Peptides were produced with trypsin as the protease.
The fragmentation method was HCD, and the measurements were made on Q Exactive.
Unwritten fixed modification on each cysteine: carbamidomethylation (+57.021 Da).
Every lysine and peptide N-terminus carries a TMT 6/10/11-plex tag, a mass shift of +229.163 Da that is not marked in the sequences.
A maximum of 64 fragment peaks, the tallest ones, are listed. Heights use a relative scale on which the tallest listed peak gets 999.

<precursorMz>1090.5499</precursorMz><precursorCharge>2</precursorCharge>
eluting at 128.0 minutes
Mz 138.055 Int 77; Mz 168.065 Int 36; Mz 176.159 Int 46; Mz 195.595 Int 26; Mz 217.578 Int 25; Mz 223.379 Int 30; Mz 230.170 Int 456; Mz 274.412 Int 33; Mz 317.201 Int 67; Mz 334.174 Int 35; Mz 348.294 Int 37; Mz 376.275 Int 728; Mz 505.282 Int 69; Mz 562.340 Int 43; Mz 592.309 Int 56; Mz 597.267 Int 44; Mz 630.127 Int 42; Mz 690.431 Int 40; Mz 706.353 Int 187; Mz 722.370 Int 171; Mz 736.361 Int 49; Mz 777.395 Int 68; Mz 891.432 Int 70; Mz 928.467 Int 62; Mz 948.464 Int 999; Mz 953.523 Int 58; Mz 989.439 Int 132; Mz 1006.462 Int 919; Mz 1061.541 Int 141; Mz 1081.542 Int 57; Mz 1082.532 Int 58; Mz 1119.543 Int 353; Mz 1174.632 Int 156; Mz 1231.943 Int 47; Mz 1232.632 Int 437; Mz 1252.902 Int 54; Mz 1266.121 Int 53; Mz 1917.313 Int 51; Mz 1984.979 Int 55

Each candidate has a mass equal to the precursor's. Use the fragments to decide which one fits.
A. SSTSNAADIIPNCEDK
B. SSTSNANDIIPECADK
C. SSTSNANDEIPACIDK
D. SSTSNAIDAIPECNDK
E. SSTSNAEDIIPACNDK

B, that is, SSTSNANDIIPECADK. Matched fragment ions of the b and y series: 6 for A, 15 for B, 9 for C, 6 for D and 6 for E.

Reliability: 0.99
Fragment matches: [(230.170, "whole tag"), (317.201, "b1"), (376.275, "y1"), (505.282, "b3"), (562.340, "y3"), (592.309, "b4"), (706.353, "b5"), (722.370, "y4"), (777.395, "b6"), (891.432, "b7"), (948.464, "y6"), (989.439, "b8-NH3"), (1006.462, "b8"), (1061.541, "y7"), (1081.542, "prec-H2O^2+"), (1119.543, "b9"), (1174.632, "y8"), (1232.632, "b10")]